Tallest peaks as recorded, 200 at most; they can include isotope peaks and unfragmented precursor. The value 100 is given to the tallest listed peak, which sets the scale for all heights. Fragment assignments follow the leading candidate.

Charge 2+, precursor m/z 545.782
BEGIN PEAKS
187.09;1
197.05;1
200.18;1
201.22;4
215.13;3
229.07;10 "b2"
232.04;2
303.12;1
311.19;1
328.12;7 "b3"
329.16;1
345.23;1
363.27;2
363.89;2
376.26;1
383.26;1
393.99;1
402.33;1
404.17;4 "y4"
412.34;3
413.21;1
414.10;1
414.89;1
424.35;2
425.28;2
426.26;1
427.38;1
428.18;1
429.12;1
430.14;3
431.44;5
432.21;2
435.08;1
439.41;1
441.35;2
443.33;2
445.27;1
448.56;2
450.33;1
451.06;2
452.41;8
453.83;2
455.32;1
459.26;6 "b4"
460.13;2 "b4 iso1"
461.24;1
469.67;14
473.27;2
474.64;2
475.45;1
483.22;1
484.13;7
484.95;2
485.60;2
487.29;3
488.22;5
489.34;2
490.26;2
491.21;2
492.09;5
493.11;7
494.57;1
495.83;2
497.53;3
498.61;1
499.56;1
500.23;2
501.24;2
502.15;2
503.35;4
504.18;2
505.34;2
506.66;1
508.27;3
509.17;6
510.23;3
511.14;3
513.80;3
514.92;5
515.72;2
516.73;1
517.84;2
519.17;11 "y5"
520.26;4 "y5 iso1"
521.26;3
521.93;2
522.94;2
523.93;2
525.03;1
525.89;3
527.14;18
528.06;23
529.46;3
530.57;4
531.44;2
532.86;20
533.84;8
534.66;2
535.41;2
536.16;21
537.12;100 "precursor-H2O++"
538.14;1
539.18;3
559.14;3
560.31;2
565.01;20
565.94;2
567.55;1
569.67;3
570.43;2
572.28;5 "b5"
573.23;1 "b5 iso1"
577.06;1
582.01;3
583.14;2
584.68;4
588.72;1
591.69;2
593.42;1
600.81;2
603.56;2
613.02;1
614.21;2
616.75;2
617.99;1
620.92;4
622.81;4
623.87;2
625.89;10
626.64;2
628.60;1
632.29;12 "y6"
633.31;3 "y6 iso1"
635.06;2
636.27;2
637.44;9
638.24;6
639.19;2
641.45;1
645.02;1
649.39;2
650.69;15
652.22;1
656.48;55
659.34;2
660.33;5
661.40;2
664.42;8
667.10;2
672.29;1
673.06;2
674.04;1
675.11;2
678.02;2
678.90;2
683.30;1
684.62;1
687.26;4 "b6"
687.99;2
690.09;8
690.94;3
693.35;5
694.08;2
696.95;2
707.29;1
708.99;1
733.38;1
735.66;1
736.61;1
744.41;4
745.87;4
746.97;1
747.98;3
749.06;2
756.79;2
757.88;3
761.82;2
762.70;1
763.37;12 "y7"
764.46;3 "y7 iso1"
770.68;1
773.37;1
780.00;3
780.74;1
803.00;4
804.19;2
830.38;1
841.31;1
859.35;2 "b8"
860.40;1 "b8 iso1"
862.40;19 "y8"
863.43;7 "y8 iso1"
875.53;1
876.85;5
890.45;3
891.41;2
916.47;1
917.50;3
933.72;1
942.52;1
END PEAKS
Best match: VEVMLDTAGR (firm)
PTMs: none; Intensity explained: 27%; Protein match: Beta-ureidopropionase (CHLRE_01g022650v5, A8HPY4); Location: 107-116; Measured neutral mass: 1089.549 Da; Residues whose order the peaks leave open: V1-E2, T7-A8, G9-R10

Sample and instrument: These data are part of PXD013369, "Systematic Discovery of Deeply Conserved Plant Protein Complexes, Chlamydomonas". The sample analysed here came from Chlamydomonas reinhardtii. Sample details: run type: fraction series; strain: UTEX 2337 (cell wall-less); material: whole cells; extract: nuclear extract (CelLytic PN kit); method: size exclusion fractionation (BioSep-SEC-s4000), Orbitrap Fusion; fraction: 14. Proteolysis: trypsin. Fragment masses are of low resolution, good to about 0.5 m/z.